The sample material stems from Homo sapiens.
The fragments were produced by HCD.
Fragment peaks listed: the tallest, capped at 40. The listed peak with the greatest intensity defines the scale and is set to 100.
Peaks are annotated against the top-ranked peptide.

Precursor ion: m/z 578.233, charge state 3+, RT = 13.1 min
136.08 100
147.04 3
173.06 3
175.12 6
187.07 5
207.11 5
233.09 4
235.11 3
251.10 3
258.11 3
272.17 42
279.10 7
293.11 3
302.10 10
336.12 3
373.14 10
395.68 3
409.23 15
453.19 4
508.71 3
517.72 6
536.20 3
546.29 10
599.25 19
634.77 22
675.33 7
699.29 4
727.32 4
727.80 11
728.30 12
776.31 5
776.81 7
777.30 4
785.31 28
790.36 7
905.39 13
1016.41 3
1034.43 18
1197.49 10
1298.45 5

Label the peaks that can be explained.
175.12	y1 +R
272.17	y2 +P
409.23	y3 +H
546.29	y4 +H
675.33	y5 +E
790.36	y6 +D
395.68	y6^2+
905.39	y7 +D
453.19	y7^2+
1034.43	y8 +E
517.72	y8^2+
1197.49	y9 +Y
599.25	y9^2+
634.77	y10^2+ +A
699.29	y11^2+ +E
727.80	y12^2+ +G
785.31	y13^2+ +N(deam)
279.10	b2 +YN(deam)
336.12	b3 +G
536.20	b5 +EA
1016.41	y8-18
508.71	y8-18^2+
776.31	y13-18^2+
251.10	a2
173.06	int. N(deam)G
187.07	int. GE
207.11	int. AY-28
235.11	int. AY
258.11	int. GEA
293.11	int. YE
302.10	int. N(deam)GE
373.14	int. N(deam)GEA
136.08	Y immonium
728.30	y12^2+ 13C
776.81	y13-18^2+ 13C

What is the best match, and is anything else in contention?
YN(deam)GEAYEDDEHHPR (confidence 99%)